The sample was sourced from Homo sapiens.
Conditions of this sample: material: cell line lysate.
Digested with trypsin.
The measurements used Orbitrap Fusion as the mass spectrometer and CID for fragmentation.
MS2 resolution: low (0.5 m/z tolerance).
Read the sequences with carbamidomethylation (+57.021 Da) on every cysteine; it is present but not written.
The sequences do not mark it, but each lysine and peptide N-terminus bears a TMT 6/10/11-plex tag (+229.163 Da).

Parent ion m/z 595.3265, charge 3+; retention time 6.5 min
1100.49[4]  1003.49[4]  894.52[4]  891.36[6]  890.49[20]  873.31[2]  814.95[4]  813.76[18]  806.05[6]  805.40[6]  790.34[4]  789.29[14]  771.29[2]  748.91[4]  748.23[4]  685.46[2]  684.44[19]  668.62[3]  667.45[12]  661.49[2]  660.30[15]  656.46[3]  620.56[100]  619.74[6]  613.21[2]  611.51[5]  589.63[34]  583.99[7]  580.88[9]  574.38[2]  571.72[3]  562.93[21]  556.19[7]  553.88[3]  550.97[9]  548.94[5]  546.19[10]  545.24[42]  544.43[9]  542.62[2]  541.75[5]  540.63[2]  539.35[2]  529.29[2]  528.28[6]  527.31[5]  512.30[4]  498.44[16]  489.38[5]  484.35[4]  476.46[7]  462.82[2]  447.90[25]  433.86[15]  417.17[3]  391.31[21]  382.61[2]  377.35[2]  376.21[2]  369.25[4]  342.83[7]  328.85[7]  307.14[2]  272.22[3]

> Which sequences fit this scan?
RGLGAPLTEDQQNR (almost certain)

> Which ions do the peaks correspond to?
307.14 b4++; 391.31 b6++; 417.17 y3; 447.90 b7++; 498.44 b8++; 539.35 b3-NH3; 545.24 y4; 546.19 y4 13C; 550.97 y9++; 562.93 b9++; 589.63 precursor-H2O+++; 620.56 b10++; 656.46 a5; 660.30 y5; 661.49 y5 13C; 667.45 b5-NH3; 668.62 b5-NH3 13C; 684.44 b5; 685.46 b5 13C; 771.29 y6-H2O; 789.29 y6; 790.34 y6 13C; 805.40 b13++; 873.31 y7-NH3; 890.49 y7; 891.36 y7 13C; 894.52 b7; 1003.49 y8; 1100.49 y9

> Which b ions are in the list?
b4, b5, b6, b7, b8, b9, b10 and b13.